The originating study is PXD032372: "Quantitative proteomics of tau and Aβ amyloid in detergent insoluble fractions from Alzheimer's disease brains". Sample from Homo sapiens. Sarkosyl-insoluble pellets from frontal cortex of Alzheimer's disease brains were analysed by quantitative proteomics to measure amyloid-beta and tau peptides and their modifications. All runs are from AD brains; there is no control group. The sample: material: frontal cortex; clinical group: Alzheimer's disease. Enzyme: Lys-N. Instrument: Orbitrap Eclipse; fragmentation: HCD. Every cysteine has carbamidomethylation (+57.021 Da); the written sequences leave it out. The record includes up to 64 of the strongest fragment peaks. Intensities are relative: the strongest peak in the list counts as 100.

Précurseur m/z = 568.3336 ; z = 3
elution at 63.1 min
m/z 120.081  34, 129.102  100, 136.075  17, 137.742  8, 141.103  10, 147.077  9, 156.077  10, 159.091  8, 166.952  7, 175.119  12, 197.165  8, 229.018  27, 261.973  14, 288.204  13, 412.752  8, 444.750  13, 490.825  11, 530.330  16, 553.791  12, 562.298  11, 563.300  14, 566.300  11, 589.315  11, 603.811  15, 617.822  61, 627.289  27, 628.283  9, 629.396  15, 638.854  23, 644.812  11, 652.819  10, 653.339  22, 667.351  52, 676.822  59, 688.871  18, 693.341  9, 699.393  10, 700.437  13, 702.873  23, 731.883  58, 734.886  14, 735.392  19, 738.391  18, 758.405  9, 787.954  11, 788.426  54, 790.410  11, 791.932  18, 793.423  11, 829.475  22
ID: KKGGKEFVEAVLELR (0.99)
Bonds covered: 8 of 14 | Protein match: Core histone macro-H2A.1 (MACROH2A1, O75367) | Observed mass: 1701.979 Da
Matched peaks: 120.081: imm. F; 129.102: b2 2+; 175.119: y1; 288.204: y2; 530.330: y4; 629.396: y5; 699.393: b13-H2O 2+; 700.437: y6; 787.954: y14 2+; 829.475: y7